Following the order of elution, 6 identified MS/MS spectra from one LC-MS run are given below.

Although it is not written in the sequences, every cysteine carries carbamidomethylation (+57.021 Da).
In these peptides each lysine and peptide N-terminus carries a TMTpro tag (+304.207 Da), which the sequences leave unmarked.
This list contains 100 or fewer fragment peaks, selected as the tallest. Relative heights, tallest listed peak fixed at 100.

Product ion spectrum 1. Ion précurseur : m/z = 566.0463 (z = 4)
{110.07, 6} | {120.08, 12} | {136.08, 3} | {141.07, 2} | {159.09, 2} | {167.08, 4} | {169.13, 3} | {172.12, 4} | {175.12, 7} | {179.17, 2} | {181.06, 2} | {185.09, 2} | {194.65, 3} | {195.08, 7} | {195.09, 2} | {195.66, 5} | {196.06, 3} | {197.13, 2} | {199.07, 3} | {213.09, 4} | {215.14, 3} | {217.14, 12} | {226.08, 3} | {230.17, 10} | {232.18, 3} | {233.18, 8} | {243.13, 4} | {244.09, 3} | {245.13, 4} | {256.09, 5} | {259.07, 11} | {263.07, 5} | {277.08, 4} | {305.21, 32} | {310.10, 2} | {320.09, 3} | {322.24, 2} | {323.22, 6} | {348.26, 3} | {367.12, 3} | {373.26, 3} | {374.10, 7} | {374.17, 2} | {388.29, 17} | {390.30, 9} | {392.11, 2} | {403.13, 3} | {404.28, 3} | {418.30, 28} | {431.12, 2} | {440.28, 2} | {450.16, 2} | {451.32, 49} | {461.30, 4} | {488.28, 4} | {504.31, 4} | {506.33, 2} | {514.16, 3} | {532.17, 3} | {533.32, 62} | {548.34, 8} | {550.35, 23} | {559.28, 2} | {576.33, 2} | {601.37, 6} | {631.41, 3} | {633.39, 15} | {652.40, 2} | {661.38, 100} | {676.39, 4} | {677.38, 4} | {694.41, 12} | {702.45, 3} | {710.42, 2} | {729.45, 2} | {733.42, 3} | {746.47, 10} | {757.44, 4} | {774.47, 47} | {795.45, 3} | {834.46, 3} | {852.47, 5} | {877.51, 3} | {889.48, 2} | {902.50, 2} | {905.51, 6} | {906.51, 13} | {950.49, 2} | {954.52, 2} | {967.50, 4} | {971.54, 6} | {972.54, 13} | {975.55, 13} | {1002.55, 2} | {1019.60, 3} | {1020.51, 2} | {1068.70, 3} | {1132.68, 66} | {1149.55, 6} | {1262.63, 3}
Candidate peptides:
1. IDQLMIEM[Oxidation]DGTENK - highly likely
Mass error: -0.7 ppm
Bonds covered: 10 of 13
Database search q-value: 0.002
Precursor neutral mass: 2260.156 Da
Fragment annotation: 661.38 is b3, 533.32 is b2, 451.32 is y1, 774.47 is b4, 305.21 is cleaved tag, 418.30 is b1, 633.39 is a3, 217.14 is internal-LM-28, 694.41 is y3, 259.07 is internal-EM[Oxidation]-18, 746.47 is a4, 390.30 is a1, 548.34 is y2-17, 374.10 is internal-EM[Oxidation]D-18, 905.51 is b5, 263.07 is internal-M[Oxidation]D, 852.47 is y5, 757.44 is b4-17, 243.13 is internal-IE, 967.50 is y6, 277.08 is internal-EM[Oxidation], 677.38 is y3-17, 676.39 is y3-18, 245.13 is internal-LM, 215.14 is internal-IE-28, 834.46 is y5-18, 795.45 is y4, 244.09 is internal-DQ, 320.09 is internal-M[Oxidation]DG, 877.51 is a5, 392.11 is internal-EM[Oxidation]D, 374.17 is internal-MIE

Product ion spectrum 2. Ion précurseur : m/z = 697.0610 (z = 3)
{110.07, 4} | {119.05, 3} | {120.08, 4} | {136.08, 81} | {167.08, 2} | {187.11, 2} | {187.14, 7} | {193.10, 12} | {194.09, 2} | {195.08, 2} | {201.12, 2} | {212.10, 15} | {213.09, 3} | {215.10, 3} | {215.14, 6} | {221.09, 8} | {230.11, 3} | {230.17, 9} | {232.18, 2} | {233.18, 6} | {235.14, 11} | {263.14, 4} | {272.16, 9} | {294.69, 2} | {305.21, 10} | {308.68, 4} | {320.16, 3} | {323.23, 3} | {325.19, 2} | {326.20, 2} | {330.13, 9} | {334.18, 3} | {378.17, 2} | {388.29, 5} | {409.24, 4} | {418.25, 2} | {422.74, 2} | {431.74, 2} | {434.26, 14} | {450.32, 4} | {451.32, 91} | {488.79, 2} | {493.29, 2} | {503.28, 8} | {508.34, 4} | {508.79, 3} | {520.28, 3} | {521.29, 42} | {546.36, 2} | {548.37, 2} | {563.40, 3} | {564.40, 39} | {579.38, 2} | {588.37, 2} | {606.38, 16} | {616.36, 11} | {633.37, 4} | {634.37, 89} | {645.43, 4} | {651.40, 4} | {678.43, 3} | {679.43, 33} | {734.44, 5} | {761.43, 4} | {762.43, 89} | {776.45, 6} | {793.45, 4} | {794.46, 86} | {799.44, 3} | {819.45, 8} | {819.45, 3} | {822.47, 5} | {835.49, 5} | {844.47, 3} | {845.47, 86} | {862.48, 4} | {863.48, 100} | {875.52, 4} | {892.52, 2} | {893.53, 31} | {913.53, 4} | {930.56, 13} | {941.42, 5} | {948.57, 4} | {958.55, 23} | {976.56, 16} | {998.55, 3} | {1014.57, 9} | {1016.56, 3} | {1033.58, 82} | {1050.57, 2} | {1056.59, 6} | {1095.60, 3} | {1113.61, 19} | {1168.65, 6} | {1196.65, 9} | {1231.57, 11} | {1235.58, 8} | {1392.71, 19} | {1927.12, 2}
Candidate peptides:
1. ESIQTLGYVDDLK - almost certain
Mass error: +0.6 ppm
Bonds covered: 12 of 12
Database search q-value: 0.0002
Precursor neutral mass: 2088.161 Da
Fragment annotation: 863.48 is b5, 451.32 is y1, 634.37 is b3, 762.43 is b4, 794.46 is y4, 845.47 is b5-18, 1033.58 is b7, 136.08 is Y immonium, 521.29 is b2, 564.40 is y2, 679.43 is y3, 893.53 is y5, 958.55 is b6-18, 1113.61 is y7, 976.56 is b6, 606.38 is a3, 212.10 is internal-QT-18, 434.26 is b1, 193.10 is internal-GY-28, 235.14 is internal-YV-28, 616.36 is b3-18, 305.21 is cleaved tag, 272.16 is internal-TLG, 330.13 is internal-VDD, 1196.65 is b8, 221.09 is internal-GY, 503.28 is b2-18, 187.14 is internal-TL-28, 776.45 is y4-18, 215.14 is internal-TL, 1056.59 is y6, 1168.65 is a8, 734.44 is a4, 835.49 is a5, 948.57 is a6, 875.52 is y5-18, 263.14 is internal-YV, 215.10 is internal-VD, 1095.60 is y7-18, 1016.56 is b7-17, 230.11 is internal-QT, 520.28 is y6-17^2, 819.45 is y12-18^2, 334.18 is internal-LGY, 320.16 is internal-GYV, 201.12 is internal-SI, 493.29 is a2, 378.17 is internal-YVD, 187.11 is internal-VD-28

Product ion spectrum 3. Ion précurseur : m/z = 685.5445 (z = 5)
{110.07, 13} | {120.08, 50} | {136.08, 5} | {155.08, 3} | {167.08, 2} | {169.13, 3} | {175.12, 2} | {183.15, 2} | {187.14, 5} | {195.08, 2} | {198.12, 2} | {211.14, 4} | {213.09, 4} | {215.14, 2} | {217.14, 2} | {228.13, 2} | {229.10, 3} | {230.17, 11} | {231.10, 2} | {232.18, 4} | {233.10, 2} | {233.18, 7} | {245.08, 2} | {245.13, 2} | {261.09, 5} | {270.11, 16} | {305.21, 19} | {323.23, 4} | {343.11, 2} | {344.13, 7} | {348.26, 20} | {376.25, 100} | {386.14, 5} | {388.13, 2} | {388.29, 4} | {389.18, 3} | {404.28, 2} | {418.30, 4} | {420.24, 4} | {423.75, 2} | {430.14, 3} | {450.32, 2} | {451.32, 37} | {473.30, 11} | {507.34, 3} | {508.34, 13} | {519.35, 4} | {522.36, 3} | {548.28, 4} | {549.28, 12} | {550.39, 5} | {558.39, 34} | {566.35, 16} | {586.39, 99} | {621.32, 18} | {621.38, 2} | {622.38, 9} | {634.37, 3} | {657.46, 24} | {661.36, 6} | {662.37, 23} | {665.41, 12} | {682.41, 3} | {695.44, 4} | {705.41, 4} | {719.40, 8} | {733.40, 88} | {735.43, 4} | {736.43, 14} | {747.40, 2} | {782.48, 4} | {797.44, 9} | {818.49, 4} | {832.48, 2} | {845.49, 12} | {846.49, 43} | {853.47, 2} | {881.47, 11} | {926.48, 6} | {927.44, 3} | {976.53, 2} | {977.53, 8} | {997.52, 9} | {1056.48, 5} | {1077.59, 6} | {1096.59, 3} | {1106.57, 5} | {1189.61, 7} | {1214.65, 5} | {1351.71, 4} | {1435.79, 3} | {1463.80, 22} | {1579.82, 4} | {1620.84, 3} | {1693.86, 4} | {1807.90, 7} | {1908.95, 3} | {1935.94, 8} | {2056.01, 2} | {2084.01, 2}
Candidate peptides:
1. SNDLFPVHHLDNNEFCPGDFVVDK - almost certain
Mass error: +0.3 ppm
Bonds covered: 12 of 23
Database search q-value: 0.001
Precursor neutral mass: 3422.686 Da
Fragment annotation: 120.08 is F immonium, 451.32 is y1, 305.21 is cleaved tag, 621.32 is b3, 566.35 is y2, 110.07 is H immonium, 665.41 is y3, 881.47 is b5, 1807.90 is b13, 1077.59 is b7, 1214.65 is b8, 1351.71 is b9, 1579.82 is b11, 1693.86 is b12, 2056.01 is a15, 853.47 is a5, 2084.01 is b15
Likely co-fragmented peptide: DEIAIMETINNGK, charge 3, m/z 686.05; its peaks: 508.34 is y2, 549.28 is b2, 622.38 is y3, 662.37 is b3, 733.40 is b4, 736.43 is y4, 846.49 is b5, 977.53 is b6, 1106.57 is b7

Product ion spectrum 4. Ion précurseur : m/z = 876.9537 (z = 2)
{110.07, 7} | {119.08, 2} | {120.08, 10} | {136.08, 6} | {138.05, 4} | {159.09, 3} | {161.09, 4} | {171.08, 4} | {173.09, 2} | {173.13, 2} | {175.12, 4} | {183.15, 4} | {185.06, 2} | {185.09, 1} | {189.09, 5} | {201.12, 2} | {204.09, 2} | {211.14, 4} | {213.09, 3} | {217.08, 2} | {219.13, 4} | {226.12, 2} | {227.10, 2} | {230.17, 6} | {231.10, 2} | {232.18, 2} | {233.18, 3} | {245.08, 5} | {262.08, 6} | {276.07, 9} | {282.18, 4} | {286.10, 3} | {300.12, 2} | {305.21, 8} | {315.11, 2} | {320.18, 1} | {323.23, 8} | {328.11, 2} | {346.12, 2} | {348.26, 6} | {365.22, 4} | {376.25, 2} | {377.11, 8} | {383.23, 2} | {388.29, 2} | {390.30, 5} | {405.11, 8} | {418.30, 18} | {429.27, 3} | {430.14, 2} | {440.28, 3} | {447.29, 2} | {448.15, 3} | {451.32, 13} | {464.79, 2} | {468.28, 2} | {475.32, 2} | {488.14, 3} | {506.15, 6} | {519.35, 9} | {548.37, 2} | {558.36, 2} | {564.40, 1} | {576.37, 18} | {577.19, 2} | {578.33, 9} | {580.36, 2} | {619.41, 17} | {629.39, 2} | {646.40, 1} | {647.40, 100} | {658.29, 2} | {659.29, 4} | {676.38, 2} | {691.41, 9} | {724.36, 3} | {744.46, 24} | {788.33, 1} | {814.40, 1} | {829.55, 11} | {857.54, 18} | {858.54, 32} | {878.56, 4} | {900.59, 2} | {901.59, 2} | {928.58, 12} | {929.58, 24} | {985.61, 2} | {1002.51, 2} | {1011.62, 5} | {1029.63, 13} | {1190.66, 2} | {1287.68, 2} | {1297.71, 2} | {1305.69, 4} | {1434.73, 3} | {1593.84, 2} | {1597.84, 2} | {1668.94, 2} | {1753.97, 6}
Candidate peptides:
1. LTGAPLATCDETSI - almost certain
Mass error: -0.4 ppm
Bonds covered: 10 of 13
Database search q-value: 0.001
Precursor neutral mass: 1751.893 Da
Fragment annotation: 647.40 is b4, 744.46 is b5, 857.54 is b6, 576.37 is b3, 418.30 is b1, 619.41 is a4, 1029.63 is b8, 928.58 is b7, 829.55 is a6, 519.35 is b2, 305.21 is cleaved tag, 377.11 is internal-TCD, 405.11 is internal-CDE, 506.15 is internal-TCDE, 390.30 is a1, 1011.62 is b8-18, 282.18 is internal-APL, 219.13 is y2, 448.15 is internal-ATCD, 328.11 is internal-DET-18, 226.12 is internal-GAP, 548.37 is a3, 658.29 is internal-PLATCD, 346.12 is internal-DET, 383.23 is internal-PLAT, 201.12 is y2-18, 558.36 is b3-18, 629.39 is b4-18, 900.59 is a7, 320.18 is y3

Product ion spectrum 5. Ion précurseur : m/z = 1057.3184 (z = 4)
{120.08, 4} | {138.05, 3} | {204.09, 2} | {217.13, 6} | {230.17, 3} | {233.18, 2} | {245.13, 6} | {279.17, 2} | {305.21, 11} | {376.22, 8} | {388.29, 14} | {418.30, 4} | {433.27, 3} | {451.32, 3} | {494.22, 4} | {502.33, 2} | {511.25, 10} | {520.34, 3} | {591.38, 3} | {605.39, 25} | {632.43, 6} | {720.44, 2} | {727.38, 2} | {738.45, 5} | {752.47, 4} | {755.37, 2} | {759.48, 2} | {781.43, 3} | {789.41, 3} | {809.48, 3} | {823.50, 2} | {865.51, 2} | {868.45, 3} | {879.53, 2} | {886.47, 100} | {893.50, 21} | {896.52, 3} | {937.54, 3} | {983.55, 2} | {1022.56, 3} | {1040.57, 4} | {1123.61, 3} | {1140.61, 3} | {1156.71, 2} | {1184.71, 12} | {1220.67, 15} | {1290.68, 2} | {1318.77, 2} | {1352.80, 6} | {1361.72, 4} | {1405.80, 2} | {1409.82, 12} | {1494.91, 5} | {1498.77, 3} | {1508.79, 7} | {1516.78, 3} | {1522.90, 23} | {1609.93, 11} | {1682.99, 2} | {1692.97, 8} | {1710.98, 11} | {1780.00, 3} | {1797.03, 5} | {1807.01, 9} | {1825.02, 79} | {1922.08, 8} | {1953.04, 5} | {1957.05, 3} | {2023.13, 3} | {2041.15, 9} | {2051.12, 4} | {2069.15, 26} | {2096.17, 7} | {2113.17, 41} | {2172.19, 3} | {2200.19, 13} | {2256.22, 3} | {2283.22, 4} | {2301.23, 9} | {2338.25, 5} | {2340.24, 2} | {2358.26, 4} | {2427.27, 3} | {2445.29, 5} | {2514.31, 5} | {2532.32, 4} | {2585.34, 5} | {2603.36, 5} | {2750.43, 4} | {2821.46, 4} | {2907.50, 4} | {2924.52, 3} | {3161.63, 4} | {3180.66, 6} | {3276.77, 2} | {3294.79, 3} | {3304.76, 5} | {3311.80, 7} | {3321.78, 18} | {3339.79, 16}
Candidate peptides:
1. LGQRPLSQPAGISTNPFMTGSSAFASKPPTTNPFL - almost certain
Mass error: -1.1 ppm
Bonds covered: 24 of 34
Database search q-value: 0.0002
Precursor neutral mass: 4225.244 Da
Fragment annotation: 886.47 is y8, 1825.02 is b15, 2069.15 is b17, 1522.90 is b12, 2200.19 is b18, 1184.71 is b8, 1409.82 is b11, 1609.93 is b13, 305.21 is cleaved tag, 1710.98 is b14, 511.25 is internal-PPTTN, 2041.15 is a17, 1807.01 is b15-18, 2301.23 is b19, 1692.97 is b14-18, 376.22 is y3, 1922.08 is b16, 1352.80 is b10, 217.13 is internal-PF-28, 245.13 is internal-PF, 2603.36 is b23, 1797.03 is a15, 2585.34 is b23-18, 1494.91 is a12, 738.45 is internal-FASK, 2514.31 is b22-18, 2445.29 is b21, 2750.43 is b24, 2051.12 is b17-18, 2283.22 is b19-18, 2532.32 is b22, 120.08 is F immonium, 418.30 is b1, 2358.26 is b20, 2821.46 is b25, 520.34 is internal-SK, 2172.19 is a18, 789.41 is y7, 591.38 is internal-ASK, 868.45 is y8-18, 2427.27 is b21-18, 1318.77 is y9, 1156.71 is a8, 502.33 is internal-SK-18, 1405.80 is y10, 759.48 is b4, 1682.99 is a14, 279.17 is y2, 2340.24 is b20-18

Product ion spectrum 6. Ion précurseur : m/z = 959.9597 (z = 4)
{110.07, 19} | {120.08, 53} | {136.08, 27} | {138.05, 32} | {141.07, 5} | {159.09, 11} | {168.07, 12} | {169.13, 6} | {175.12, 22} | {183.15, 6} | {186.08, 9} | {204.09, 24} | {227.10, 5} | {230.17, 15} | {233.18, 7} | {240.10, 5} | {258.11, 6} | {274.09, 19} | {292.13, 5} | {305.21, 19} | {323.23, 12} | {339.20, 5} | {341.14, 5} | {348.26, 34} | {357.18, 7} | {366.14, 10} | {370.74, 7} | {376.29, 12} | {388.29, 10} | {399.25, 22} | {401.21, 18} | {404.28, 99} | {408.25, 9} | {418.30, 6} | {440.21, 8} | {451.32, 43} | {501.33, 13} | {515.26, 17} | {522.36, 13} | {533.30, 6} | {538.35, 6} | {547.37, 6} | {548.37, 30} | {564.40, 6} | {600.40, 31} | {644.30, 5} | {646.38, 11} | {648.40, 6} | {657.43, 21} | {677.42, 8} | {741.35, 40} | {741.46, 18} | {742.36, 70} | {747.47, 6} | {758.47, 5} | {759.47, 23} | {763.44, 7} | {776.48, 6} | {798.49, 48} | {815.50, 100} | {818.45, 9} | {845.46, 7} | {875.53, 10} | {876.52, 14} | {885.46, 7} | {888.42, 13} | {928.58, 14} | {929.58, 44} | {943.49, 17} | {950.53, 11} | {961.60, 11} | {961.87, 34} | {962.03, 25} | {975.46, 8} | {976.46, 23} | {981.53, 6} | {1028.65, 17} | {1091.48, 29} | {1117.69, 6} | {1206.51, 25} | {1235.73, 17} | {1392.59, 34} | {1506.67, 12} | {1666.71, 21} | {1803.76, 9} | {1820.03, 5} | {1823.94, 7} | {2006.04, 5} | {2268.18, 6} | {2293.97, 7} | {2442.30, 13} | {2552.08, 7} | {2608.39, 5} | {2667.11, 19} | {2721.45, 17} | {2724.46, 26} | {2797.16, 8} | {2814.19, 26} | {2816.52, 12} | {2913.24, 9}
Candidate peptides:
1. VPVGTGLVFDEQLNDFHCLWDDSFPENPER - highly likely
Mass error: -0.4 ppm
Bonds covered: 14 of 29
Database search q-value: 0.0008
Precursor neutral mass: 3835.810 Da
Fragment annotation: 815.50 is b6, 404.28 is b1, 120.08 is F immonium, 741.35 is y6, 600.40 is b3, 175.12 is y1, 657.43 is b4, 305.21 is cleaved tag, 110.07 is H immonium, 401.21 is y3, 515.26 is y4, 928.58 is b7, 501.33 is b2, 888.42 is y7, 376.29 is a1, 159.09 is W immonium, 975.46 is y8, 644.30 is y5, 341.14 is internal-PEN, 758.47 is b5

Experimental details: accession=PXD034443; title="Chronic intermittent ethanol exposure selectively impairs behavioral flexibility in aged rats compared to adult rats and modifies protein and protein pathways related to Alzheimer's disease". In terms of species, the sample is from Rattus norvegicus. Protease used: trypsin. Mass spectrometer used: Q Exactive HF.